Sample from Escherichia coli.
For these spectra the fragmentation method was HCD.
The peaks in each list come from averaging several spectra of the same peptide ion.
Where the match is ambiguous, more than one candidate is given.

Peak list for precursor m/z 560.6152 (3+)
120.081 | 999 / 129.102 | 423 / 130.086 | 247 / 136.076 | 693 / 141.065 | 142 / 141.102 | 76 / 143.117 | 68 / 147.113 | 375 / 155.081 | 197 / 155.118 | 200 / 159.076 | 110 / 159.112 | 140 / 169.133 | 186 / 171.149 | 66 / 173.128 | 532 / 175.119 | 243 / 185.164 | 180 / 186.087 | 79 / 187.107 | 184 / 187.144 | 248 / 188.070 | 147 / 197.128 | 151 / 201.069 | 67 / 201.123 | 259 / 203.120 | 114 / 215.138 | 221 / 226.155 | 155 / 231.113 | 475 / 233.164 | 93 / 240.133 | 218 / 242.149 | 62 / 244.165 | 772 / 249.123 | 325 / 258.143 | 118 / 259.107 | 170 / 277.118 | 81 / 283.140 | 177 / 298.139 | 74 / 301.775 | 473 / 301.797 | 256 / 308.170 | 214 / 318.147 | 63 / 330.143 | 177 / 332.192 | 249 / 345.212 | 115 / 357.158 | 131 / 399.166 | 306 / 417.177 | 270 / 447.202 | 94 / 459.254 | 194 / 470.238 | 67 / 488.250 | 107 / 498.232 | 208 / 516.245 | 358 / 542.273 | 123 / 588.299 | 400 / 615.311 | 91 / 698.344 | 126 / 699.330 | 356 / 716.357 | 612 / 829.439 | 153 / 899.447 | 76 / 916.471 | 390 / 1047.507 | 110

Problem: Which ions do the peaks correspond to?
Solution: 147.113: y1 +K, 244.165: y2 +P, 345.212: y3 +T, 459.254: y4 +N, 588.299: y5 +E, 716.357: y6 +Q, 829.439: y7 +L, 916.471: y8 +S, 1047.507: y9 +M, 277.118: b2 +EF, 129.102: y1-H2O, 130.086: y1-NH3, 226.155: y2-H2O, 698.344: y6-H2O, 699.330: y6-NH3, 899.447: y8-NH3, 259.107: b2-H2O, 330.143: b3-H2O, 417.177: b4-H2O, 516.245: b5-H2O, 615.311: b6-H2O, 249.123: a2, 141.065: internal-AS-H2O, 159.076: internal-AS, 159.112: internal-SV-CO, 173.128: internal-SL-CO, 187.107: internal-SV, 201.123: internal-SL, 203.120: internal-VM-CO, 231.113: internal-VM, 240.133: internal-ASV-H2O, 242.149: internal-LQ, 258.143: internal-ASV, 318.147: internal-VMS, 120.081: imm F

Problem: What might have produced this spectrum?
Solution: EFASVVMSLQENTPK
Chance of being right: 99%